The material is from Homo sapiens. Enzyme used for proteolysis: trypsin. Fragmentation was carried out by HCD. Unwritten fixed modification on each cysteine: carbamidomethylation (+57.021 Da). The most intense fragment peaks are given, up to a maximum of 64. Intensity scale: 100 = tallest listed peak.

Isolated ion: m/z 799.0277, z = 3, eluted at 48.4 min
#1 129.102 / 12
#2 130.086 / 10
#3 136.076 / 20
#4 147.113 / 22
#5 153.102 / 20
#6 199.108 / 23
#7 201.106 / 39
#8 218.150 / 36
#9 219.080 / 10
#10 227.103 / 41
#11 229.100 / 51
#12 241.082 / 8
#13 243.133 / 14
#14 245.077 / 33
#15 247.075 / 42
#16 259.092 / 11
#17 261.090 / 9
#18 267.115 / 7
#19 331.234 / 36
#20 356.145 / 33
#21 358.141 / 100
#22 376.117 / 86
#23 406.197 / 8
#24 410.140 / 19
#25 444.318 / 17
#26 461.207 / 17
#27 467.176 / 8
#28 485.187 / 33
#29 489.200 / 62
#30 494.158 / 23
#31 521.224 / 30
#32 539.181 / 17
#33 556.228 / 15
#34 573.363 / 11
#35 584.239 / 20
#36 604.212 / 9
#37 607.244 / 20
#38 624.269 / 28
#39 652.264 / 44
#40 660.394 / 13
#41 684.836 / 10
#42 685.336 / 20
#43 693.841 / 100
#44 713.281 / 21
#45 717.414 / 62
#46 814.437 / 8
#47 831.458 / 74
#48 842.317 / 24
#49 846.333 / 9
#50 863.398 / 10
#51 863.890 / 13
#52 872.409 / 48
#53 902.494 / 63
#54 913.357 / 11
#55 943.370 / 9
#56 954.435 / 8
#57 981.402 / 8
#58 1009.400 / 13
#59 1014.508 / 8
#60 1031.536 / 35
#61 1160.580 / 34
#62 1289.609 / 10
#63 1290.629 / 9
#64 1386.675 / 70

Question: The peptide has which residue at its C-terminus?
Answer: Lysine, i.e. K.

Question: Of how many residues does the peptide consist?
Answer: 21 residues long.

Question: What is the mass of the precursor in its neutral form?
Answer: Neutral mass: 2394.061 Da; formula: (m/z − 1.00728) × 3.

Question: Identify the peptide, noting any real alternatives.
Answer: MDELYPMEPEEEANGSEILAK, probability 99%

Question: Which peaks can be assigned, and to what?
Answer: 147.113 [y1]; 218.150 [y2]; 331.234 [y3]; 444.318 [y4]; 573.363 [y5]; 660.394 [y6]; 717.414 [y7]; 831.458 [y8]; 902.494 [y9]; 1031.536 [y10]; 1160.580 [y11]; 1386.675 [y13]; 693.841 [y13 2+]; 872.409 [y16 2+]; 247.075 [b2]; 376.117 [b3]; 489.200 [b4]; 652.264 [b5]; 1009.400 [b8]; 129.102 [y1-H2O]; 130.086 [y1-NH3]; 814.437 [y8-NH3]; 1014.508 [y10-NH3]; 684.836 [y13-H2O 2+]; 863.398 [y16-H2O 2+]; 863.890 [y16-NH3 2+]; 219.080 [a2]; 461.207 [a4]; 624.269 [a5]; 981.402 [a8]; 199.108 [int. EP-CO]; 201.106 [int. PM-CO]; 227.103 [int. EP]; 229.100 [int. PM]; 241.082 [int. EE-H2O]; 243.133 [int. EL]; 245.077 [int. DE]; 259.092 [int. EE]; 261.090 [int. ME]; 356.145 [int. EPE]; 358.141 [int. PME]; 406.197 [int. ELY]; 485.187 [int. EPEE]; 521.224 [int. DELY]; 556.228 [int. PEEEA]; 584.239 [int. PMEPE]; 713.281 [int. PMEPEE]; 136.076 [Imm-Y]

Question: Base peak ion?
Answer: The m/z 693.841 peak is y13 2+, meaning the last 13 residues (PEEEANGSEILAK), charge 2+.

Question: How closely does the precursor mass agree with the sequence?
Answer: From the calculated m/z, 799.0275, an error of +0.2 ppm follows.